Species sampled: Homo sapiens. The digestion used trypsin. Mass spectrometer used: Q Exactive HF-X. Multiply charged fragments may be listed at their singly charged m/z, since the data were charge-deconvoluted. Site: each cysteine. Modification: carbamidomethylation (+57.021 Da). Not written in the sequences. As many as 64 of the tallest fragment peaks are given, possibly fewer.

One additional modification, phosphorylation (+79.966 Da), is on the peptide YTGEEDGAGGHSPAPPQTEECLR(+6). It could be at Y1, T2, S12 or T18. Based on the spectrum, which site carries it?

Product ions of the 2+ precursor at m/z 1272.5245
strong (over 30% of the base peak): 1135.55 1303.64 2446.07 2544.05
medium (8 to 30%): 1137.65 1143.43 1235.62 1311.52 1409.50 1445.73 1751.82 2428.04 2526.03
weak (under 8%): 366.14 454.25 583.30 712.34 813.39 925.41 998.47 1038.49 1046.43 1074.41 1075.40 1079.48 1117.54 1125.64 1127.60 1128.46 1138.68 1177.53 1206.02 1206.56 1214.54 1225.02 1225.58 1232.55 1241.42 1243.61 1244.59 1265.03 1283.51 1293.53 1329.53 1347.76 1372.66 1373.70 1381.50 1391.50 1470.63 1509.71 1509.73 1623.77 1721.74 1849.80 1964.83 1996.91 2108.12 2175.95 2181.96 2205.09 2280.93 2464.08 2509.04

Fits S12, not T18: y9 at 1135.55, y11 at 1303.64 and b14 at 1409.50. Agreement with y17 2+ at 925.41, b11 at 1074.41 and y18 at 1964.83 is found for S12 but not for T2. Putting the modification on S12 matches y17 2+ at 925.41, b11 at 1074.41 and y18 at 1964.83; putting it on Y1 does not. Answer: S12 (YTGEEDGAGGHS(ph)PAPPQTEECLR(+6)).

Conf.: 99%
Peak labels:
* 2544.05 = precursor
* 1135.55 = y9
* 1303.64 = y11
* 1409.50 = b14
* 1143.43 = b12-H3PO4
* 1311.52 = b14-H3PO4
* 1751.82 = y17-H3PO4
* 925.41 = y17 2+
* 2181.96 = y21-H3PO4
* 1038.49 = y8
* 1074.41 = b11
* 813.39 = y6
* 1372.66 = y12-H3PO4
* 1391.50 = b14-H2O
* 1381.50 = a14
* 583.30 = y4
* 1117.54 = y9-H2O
* 1964.83 = y18
* 1470.63 = y12
* 454.25 = y3
* 1623.77 = y15-H3PO4
* 1509.71 = y13-H3PO4
* 1721.74 = y15
* 1849.80 = y17
* 1241.42 = b12
* 712.34 = y5